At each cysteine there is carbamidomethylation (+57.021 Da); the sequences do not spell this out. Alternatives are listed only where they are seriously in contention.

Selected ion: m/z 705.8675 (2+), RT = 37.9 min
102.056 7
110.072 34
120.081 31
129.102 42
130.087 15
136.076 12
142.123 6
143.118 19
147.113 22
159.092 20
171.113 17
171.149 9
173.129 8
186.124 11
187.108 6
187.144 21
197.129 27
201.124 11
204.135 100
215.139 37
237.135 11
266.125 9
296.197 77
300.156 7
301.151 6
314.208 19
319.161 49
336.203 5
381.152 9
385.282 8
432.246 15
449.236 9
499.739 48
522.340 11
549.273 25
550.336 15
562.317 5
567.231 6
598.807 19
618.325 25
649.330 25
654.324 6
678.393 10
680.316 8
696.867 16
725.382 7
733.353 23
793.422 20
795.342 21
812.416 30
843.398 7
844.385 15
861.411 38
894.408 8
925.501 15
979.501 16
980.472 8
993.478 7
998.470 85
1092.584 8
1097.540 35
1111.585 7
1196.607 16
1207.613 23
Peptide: LTVVHQDWLN[Deamidated]GK
Chance of being right: 0.90
PTMs: deamidation on N10 | Formula: C64H99N17O19 | Precursor error: -7.0 ppm | Matched intensity: 81% | Backbone bonds with an ion: 11 of 11 | Source protein: Immunoglobulin heavy constant gamma 2 (IGHG2, P01859) | Protein positions: 185-196 | Measured neutral mass: 1409.720 Da | Residues the ladder does not order: none
Ion assignments: 204.135: y2, 998.470: y8, 296.197: b3-H2O, 319.161: y3, 499.739: y8++, 129.102: y1-H2O, 861.411: y7, 215.139: b2, 1097.540: y9, 110.072: Imm-H, 197.129: b2-H2O, 549.273: y9++, 618.325: y5, 649.330: y11++, 733.353: y6, 1207.613: b10, 147.113: y1, 187.144: a2, 793.422: b7, 159.092: Imm-W, 598.807: y10++, 314.208: b3, 696.867: parent-H2O++, 979.501: b8, 1196.607: y10, 844.385: y7-NH3, 432.246: y4, 130.087: y1-NH3, 550.336: b5, 522.340: a5, 237.135: internal VH, 186.124: y2-H2O, 201.124: internal TV, 678.393: b6, 381.152: internal HQD, 266.125: internal HQ, 1092.584: b9, 173.129: internal TV-CO, 843.398: y7-H2O, 301.151: y3-H2O, 567.231: internal HQDW, 187.108: y2-NH3, 336.203: internal VVH

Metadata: The biological source of the sample is Homo sapiens. Experimental condition: material: blood plasma; clinical group: obesity; extract: undepleted plasma digest. Fragmentation = HCD.